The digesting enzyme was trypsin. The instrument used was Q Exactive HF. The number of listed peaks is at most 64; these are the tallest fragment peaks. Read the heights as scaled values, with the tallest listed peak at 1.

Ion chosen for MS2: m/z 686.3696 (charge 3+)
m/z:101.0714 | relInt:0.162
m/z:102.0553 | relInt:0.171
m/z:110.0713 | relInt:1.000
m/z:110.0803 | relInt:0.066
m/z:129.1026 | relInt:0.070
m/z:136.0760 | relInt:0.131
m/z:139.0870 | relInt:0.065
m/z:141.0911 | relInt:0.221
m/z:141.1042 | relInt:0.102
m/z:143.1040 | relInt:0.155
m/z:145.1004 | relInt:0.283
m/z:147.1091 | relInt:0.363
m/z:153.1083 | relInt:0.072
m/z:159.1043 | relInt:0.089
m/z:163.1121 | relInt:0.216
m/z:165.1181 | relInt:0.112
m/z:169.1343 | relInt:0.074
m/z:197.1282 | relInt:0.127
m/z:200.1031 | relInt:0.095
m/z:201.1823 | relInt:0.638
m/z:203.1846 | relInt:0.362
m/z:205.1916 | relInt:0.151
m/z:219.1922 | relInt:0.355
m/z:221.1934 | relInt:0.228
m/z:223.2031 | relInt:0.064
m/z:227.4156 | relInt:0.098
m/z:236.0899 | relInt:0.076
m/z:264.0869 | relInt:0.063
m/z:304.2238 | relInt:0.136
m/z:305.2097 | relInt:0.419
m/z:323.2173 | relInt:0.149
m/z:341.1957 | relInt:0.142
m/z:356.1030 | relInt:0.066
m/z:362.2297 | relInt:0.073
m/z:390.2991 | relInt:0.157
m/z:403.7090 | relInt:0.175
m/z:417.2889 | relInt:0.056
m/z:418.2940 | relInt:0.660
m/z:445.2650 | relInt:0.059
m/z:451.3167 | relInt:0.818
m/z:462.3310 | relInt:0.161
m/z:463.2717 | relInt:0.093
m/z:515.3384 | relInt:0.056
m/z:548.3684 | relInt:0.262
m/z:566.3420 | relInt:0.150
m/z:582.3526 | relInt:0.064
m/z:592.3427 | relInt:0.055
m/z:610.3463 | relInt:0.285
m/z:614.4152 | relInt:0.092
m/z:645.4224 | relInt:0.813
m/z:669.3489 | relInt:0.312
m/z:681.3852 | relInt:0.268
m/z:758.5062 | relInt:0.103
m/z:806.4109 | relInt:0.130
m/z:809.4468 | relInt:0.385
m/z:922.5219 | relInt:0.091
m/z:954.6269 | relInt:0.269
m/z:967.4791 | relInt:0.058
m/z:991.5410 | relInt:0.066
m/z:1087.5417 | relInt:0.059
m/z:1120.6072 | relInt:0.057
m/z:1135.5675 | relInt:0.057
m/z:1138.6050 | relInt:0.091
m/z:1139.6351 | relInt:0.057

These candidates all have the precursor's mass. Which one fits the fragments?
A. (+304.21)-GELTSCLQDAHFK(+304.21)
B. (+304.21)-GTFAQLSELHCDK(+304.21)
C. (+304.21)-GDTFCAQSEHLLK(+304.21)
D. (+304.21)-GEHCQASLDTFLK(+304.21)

Answer: B, (+304.21)-GTFAQLSELHCDK(+304.21). Ion matches (b and y): 2 for A, 12 for B, 2 for C and 2 for D.

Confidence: confident
Annotation:
  101.07 immonium Q
  102.06 immonium E
  110.07 immonium H
  305.21 cleaved tag
  356.10 internal-HCD
  362.23 b(1)
  403.71 y(4)++
  445.27 b(2)-H2O
  451.32 y(1)
  566.34 y(2)
  582.35 a(3)
  592.34 b(3)-H2O
  610.35 b(3)
  669.35 y(3)
  681.39 b(4)
  806.41 y(4)
  809.45 b(5)
  922.52 b(6)
  991.54 b(7)-H2O
  1120.61 b(8)-H2O
  1135.57 y(7)
  1138.61 b(8)